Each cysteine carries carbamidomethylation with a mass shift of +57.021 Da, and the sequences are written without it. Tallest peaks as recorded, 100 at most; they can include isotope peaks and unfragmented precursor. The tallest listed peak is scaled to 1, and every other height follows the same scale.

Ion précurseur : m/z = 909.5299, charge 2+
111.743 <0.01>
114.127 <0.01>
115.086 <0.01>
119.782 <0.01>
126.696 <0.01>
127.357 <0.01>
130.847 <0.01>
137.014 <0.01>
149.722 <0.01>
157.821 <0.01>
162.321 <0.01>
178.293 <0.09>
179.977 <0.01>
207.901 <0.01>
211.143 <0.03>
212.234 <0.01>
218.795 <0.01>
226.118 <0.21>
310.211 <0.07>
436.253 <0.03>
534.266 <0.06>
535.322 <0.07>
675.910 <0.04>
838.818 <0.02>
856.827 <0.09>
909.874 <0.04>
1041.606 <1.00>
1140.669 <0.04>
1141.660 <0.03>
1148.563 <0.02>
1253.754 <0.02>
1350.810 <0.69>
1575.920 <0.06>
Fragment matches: [(534.266, "y4"), (1041.606, "y9"), (1140.669, "y10"), (1253.754, "y11"), (1350.810, "y12"), (675.910, "y12²⁺"), (1575.920, "y14"), (211.143, "int LP"), (226.118, "int PQ"), (310.211, "int PLV"), (436.253, "int LPQP"), (535.322, "int PQPLV")]
Putative IDs:
1) ELPQPLVPALLLPDFR (prob. 0.90)
PTMs: none | Chemical formula: C87H140N20O22 | Calculated mass: 1817.0451 Da | Organism: Mus musculus

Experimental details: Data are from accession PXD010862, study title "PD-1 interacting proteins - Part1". The specimen is from Mus musculus. Recorded for this sample: material: CD4+ effector T cells; extract: Strep-Tactin affinity purification of PD-1 complexes. The proteins were cleaved with trypsin. Spectra from Orbitrap Fusion Lumos. Charge deconvolution was applied to those fragments whose charge was readable.